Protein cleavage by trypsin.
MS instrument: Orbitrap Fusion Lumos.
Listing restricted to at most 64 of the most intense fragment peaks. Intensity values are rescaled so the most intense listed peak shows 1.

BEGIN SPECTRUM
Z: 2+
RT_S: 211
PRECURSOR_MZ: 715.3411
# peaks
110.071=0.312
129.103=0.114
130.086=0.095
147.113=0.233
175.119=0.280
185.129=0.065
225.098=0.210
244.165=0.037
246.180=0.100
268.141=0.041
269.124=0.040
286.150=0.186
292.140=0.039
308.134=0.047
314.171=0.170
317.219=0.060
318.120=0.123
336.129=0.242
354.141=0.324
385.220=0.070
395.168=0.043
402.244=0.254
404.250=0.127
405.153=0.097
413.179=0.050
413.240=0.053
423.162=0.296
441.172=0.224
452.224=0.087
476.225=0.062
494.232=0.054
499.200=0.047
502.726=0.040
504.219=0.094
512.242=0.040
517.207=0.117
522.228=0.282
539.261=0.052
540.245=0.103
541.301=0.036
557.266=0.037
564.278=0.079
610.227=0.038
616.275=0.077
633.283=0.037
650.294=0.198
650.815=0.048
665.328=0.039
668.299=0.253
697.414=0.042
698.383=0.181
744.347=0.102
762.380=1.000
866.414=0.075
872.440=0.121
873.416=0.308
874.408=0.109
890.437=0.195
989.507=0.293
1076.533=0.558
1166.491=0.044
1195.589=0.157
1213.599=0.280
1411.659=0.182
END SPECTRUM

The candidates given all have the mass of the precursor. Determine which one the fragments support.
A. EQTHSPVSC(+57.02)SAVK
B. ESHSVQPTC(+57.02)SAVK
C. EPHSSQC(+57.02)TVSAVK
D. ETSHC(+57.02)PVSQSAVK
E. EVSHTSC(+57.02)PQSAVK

B

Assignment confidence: 0.99
Ion assignments: 110.071 is immonium H; 129.103 is y1-H2O; 130.086 is y1-NH3; 147.113 is y1; 225.098 is SH internal; 246.180 is y2; 317.219 is y3; 336.129 is b3-H2O; 354.141 is b3; 404.250 is y4; 413.179 is a4; 423.162 is b4-H2O; 441.172 is b4; 452.224 is HSVQ internal; 512.242 is a5; 517.207 is PTC(+57.02)SA internal; 522.228 is b5-H2O; 540.245 is b5; 564.278 is y5; 616.275 is PTC(+57.02)SAV internal; 633.283 is b12-H2O^2; 650.294 is b6-H2O; 650.815 is y12^2; 665.328 is y6; 668.299 is b6; 762.380 is y7; 873.416 is y8-NH3; 890.437 is y8; 989.507 is y9; 1076.533 is y10; 1166.491 is b11-H2O; 1195.589 is y11-H2O; 1213.599 is y11